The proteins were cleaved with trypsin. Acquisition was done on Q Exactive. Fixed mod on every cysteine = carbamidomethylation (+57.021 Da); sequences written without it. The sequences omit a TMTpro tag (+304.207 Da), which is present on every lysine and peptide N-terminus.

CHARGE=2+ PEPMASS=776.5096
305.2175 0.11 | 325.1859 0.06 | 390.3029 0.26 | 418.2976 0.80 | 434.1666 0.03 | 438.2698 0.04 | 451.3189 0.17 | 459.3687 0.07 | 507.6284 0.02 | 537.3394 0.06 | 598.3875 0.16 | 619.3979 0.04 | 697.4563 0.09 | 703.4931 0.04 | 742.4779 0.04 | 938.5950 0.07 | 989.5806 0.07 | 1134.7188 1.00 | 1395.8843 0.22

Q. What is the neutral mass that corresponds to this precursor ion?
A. Taking the proton mass 1.00728 off the m/z and then multiplying by 2 gives 1551.005 Da.

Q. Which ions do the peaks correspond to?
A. 451.3189 [y1 +K], 598.3875 [y2 +F], 697.4563 [y3 +V], 938.5950 [y5 +QL], 1134.7188 [y7 +PV], 418.2976 [b1 +I], 742.4779 [b4 +PVQ], 390.3029 [a1], 325.1859 [int. PVQ], 438.2698 [int. PVQL], 537.3394 [int. PVQLV]

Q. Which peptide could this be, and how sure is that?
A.
#1 IPVQLVFK (almost certain)

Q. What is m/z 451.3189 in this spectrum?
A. For m/z 451.3189, the assignment is y1: the last residue (K), charge 1+.

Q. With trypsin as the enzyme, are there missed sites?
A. None.

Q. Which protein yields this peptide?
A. CD109 antigen (CD109, Q6YHK3), residues 549 to 556.

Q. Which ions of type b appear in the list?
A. b1 and b4.